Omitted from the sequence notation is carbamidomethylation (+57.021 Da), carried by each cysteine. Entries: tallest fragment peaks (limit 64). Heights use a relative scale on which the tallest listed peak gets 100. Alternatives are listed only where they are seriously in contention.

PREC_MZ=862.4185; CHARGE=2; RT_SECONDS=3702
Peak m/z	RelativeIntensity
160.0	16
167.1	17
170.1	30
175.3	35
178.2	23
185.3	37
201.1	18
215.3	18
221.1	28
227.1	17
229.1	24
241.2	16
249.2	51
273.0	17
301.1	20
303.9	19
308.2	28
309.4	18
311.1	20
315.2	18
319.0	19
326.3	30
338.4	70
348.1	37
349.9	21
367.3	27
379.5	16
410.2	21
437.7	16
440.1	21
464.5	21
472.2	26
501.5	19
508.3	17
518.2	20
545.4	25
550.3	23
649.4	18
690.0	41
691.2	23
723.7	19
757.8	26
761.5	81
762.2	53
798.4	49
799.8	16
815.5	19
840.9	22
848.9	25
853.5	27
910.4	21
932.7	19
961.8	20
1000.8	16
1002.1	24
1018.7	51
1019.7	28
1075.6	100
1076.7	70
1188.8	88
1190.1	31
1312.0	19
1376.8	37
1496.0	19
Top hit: VESGYIGGTVPNPDYR
ID confidence: 0.99
Mods: none; Monoisotopic mass: 1722.8213 Da; Precursor mass error: +0.7 ppm; Share of listed intensity explained: 35%; Protein's organism: Deinococcus radiodurans; Stretches of unproven order: V1-E2, S3-Y5, G8-V10, P11-N12, P13-D14
Ions assigned: y10 = 1075.6; y11 = 1188.8; y6 = 761.5; y2 = 338.4; y10 13C = 1076.7; y9 = 1018.7; y1 = 175.3; y9 13C = 1019.7; p-H2O++ = 853.5; y4 = 550.3; y14 = 1496.0; a2 = 201.1; b6 = 649.4; a5 = 508.3

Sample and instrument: The sample was digested using trypsin. The peptide ions were fragmented by HCD. Low-resolution MS/MS; allow 0.5 m/z on fragment masses.